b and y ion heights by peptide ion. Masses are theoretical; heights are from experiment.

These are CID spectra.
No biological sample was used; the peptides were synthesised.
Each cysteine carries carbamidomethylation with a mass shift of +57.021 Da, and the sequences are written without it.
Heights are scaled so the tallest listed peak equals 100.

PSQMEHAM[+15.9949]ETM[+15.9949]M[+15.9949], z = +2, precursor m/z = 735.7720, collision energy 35
(313.089,53) "y2"
(414.136,47) "y3"
(444.191,18) "b4"
(529.208,6) "b9^2+"
(543.179,12) "y4"
(573.234,35) "b5"
(579.700,18) "y9^2+"
(653.249,100) "b11^2+"
(687.246,12) "y11^2+"
(690.214,35) "y5"
(710.293,65) "b6"
(761.251,29) "y6"
(781.330,59) "b7"
(898.310,53) "y7"
(928.365,76) "b8"
(1027.353,12) "y8"
(1057.408,82) "b9"
(1158.455,65) "b10"
(1305.491,24) "b11"

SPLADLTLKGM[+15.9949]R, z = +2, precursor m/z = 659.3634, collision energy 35
(298.176,38) "b3"
(322.154,5) "y2"
(369.213,29) "b4"
(379.176,73) "y3"
(417.747,10) "y7^2+"
(470.279,3) "b9^2+"
(475.260,10) "y8^2+"
(484.240,68) "b5"
(498.790,2) "b10^2+"
(507.271,62) "y4"
(510.779,27) "y9^2+"
(567.321,48) "y10^2+"
(597.324,44) "b6"
(615.847,40) "y11^2+"
(620.355,52) "y5"
(698.372,19) "b7"
(721.403,92) "y6"
(811.456,41) "b8"
(834.487,100) "y7"
(939.551,21) "b9"
(949.514,89) "y8"
(996.572,8) "b10"
(1020.551,60) "y9"
(1133.635,24) "y10"
(1143.608,10) "b11"

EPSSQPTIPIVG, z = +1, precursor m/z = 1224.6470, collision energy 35
(385.245,3) "y4"
(529.225,3) "b5"
(696.429,20) "y7"
(727.326,2) "b7"
(824.488,2) "y8"
(840.410,100) "b8"
(1050.547,8) "b10"
(1149.615,39) "b11"

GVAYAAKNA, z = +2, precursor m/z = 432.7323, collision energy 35
(157.097,11) "b2"
(204.098,7) "y2"
(228.134,12) "b3"
(319.169,1) "y6^2+"
(331.187,2) "b7^2+"
(332.193,15) "y3"
(354.687,11) "y7^2+"
(388.208,100) "b8^2+"
(391.198,20) "b4"
(403.230,35) "y4"
(404.222,5) "y8^2+"
(462.235,15) "b5"
(474.267,49) "y5"
(533.272,16) "b6"
(637.330,29) "y6"
(661.367,16) "b7"
(708.367,18) "y7"
(775.410,5) "b8"

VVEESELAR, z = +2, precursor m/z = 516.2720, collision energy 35
(175.119,3) "y1"
(199.144,23) "b2"
(246.156,8) "y2"
(328.187,6) "b3"
(359.240,7) "y3"
(417.204,8) "y7^2+"
(457.229,9) "b4"
(466.738,5) "y8^2+"
(488.283,9) "y4"
(544.261,2) "b5"
(575.315,16) "y5"
(673.304,2) "b6"
(704.357,21) "y6"
(786.388,4) "b7"
(833.400,100) "y7"
(857.425,4) "b8"
(932.468,3) "y8"

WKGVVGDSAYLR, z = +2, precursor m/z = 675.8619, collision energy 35
(314.184,2) "b6^2+"
(315.182,13) "b2"
(372.203,3) "b3"
(451.266,2) "y3"
(471.271,12) "b4"
(522.303,2) "y4"
(570.340,14) "b5"
(582.822,21) "y11^2+"
(609.336,21) "y5"
(627.361,2) "b6"
(724.362,6) "y6"
(742.388,9) "b7"
(781.384,49) "y7"
(880.452,62) "y8"
(900.457,1) "b9"
(979.521,9) "y9"
(1036.542,100) "y10"
(1063.521,1) "b10"
(1176.605,3) "b11"

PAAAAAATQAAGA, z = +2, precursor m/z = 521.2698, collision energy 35
(218.114,8) "y3"
(240.134,17) "b3"
(289.151,17) "y4"
(311.171,21) "b4"
(382.208,25) "b5"
(417.209,29) "y5"
(453.246,100) "b6"
(589.294,75) "y7"
(625.330,25) "b8"
(660.331,17) "y8"
(731.368,12) "y9"
(753.389,25) "b9"
(802.405,12) "y10"
(824.426,33) "b10"
(895.463,71) "b11"
(952.485,8) "b12"

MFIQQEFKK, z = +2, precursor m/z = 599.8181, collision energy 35
(275.208,7) "y2"
(276.163,7) "y4^2+"
(279.116,54) "b2"
(392.200,16) "b3"
(404.222,4) "y6^2+"
(422.276,19) "y3"
(460.764,74) "y7^2+"
(520.259,6) "b4"
(534.298,70) "y8^2+"
(551.319,18) "y4"
(648.317,6) "b5"
(679.377,44) "y5"
(777.360,13) "b6"
(807.436,79) "y6"
(920.520,100) "y7"
(924.428,15) "b7"
(1052.523,7) "b8"
(1067.588,19) "y8"

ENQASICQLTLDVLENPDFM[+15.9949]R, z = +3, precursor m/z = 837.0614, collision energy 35
(244.093,3) "b2"
(322.154,3) "y2"
(341.155,4) "y5^2+"
(372.151,5) "b3"
(398.176,5) "y6^2+"
(443.188,7) "b4"
(462.698,3) "y7^2+"
(469.223,10) "y3"
(519.240,9) "y8^2+"
(530.221,6) "b5"
(568.774,4) "y9^2+"
(584.250,7) "y4"
(626.287,10) "y10^2+"
(643.305,27) "b6"
(681.302,90) "y5"
(682.829,33) "y11^2+"
(733.353,10) "y12^2+"
(789.895,10) "y13^2+"
(795.345,100) "y6"
(803.335,10) "b7"
(853.925,7) "y14^2+"
(924.388,70) "y7"
(931.394,9) "b8"
(933.940,28) "y15^2+"
(990.482,9) "y16^2+"
(1033.998,17) "y17^2+"
(1037.472,38) "y8"
(1044.478,17) "b9"
(1069.516,12) "y18^2+"
(1133.546,19) "y19^2+"
(1136.541,13) "y9"
(1145.526,11) "b10"
(1190.567,4) "y20^2+"
(1251.567,8) "y10"
(1258.610,11) "b11"
(1364.651,3) "y11"
(1373.637,14) "b12"
(1465.699,2) "y12"
(1472.705,6) "b13"